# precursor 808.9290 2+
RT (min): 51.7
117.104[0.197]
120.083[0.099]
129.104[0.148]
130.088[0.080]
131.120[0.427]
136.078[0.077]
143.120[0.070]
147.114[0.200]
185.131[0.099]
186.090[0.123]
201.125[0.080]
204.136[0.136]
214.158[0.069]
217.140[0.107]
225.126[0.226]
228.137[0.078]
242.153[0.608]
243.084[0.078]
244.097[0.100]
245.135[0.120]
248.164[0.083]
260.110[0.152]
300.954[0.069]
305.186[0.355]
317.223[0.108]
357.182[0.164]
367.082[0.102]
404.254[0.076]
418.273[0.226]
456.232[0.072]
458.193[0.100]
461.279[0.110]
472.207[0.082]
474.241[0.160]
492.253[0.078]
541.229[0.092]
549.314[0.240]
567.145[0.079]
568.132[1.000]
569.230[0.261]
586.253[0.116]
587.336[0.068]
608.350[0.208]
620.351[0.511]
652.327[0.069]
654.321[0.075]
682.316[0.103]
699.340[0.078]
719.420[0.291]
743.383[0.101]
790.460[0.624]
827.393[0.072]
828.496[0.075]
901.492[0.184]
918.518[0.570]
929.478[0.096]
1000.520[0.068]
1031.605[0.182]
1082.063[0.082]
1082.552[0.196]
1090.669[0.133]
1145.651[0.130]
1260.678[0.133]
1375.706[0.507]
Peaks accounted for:
* 129.104 = y1-18
* 130.088 = y1-17
* 147.114 = y1
* 214.158 = a2
* 217.140 = int ML-28
* 225.126 = b2-17
* 228.137 = int NL
* 242.153 = b2
* 244.097 = int QD
* 245.135 = int ML
* 248.164 = y2
* 305.186 = y3
* 357.182 = b3
* 418.273 = y4
* 458.193 = int DDNL
* 472.207 = b4
* 549.314 = y5
* 569.230 = b5-17
* 586.253 = b5
* 620.351 = y6
* 682.316 = b6-17
* 699.340 = b6
* 719.420 = y7
* 743.383 = y14-18^2
* 790.460 = y8
* 827.393 = b7
* 901.492 = y9-17
* 918.518 = y9
* 1031.605 = y10
* 1145.651 = y11
* 1260.678 = y12
* 1375.706 = y13
Top candidate: LQDDNLQAVAMLGTK, probability 99%
Mods: none
Elemental formula: C68H117N19O24S
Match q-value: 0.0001
Measured neutral mass: 1615.843 Da
Residues whose order the peaks leave open: L1-Q2

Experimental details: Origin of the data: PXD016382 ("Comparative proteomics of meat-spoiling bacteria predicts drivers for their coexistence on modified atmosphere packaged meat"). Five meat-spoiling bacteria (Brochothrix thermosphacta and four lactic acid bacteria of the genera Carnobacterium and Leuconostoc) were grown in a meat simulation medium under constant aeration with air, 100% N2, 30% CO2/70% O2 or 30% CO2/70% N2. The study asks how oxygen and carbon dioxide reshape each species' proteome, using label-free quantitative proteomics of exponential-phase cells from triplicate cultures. Recorded for this sample: material: bacterial cells; medium: meat simulation medium; time: exponential growth phase. The digest was prepared with trypsin. The measurements used Q Exactive HF-X as the mass spectrometer and HCD for fragmentation.